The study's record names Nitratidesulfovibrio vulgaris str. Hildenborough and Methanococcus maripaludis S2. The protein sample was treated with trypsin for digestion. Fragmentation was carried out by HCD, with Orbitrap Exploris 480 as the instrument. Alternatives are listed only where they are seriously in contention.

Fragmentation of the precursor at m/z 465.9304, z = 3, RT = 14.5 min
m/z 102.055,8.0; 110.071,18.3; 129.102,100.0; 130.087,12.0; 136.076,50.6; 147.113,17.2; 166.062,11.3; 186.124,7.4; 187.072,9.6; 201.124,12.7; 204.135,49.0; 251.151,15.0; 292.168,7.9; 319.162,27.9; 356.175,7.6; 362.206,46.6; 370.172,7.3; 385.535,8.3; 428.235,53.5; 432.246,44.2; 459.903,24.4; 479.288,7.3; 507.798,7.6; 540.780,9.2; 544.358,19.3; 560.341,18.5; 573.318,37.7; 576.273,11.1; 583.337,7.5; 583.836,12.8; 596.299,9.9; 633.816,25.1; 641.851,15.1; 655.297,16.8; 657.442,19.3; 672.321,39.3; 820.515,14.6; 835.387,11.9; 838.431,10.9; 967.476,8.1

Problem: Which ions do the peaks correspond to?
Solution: y1 +K (147.113), y4 +QIR (544.358), y5 +L (657.442), y7++ +HY (479.288), y8++ +G (507.798), y9++ +M (573.318), y10++ +H (641.851), y10+++ (428.235), b2 +IH (251.151), b5 +MGH (576.273), b6++ +Y (370.172), y1-H2O (129.102), y1-NH3 (130.087), imm(H) (110.071), imm(Y) (136.076)

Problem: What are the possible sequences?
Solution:
* IHMGHYLQIRK, very strong, 99%